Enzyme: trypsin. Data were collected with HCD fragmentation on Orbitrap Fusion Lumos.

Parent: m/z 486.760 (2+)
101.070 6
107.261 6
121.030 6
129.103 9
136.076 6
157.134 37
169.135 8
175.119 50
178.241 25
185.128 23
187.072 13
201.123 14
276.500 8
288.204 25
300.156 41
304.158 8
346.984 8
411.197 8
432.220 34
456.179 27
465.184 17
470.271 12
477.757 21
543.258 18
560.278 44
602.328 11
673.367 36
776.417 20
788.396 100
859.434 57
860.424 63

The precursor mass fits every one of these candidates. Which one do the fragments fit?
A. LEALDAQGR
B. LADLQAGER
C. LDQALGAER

Option B: LADLQAGER. Matching b and y ions: 2 for A, 9 for B and 4 for C.

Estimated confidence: 0.99
Peak annotations:
y7: 788.40
y8: 859.43
y1: 175.12
y5: 560.28
b3: 300.16
a2: 157.13
y6: 673.37
y4: 432.22
b2: 185.13
prec-H2O²⁺: 477.76
y5-NH3: 543.26
internal AD: 187.07
y2: 304.16
imm. Q: 101.07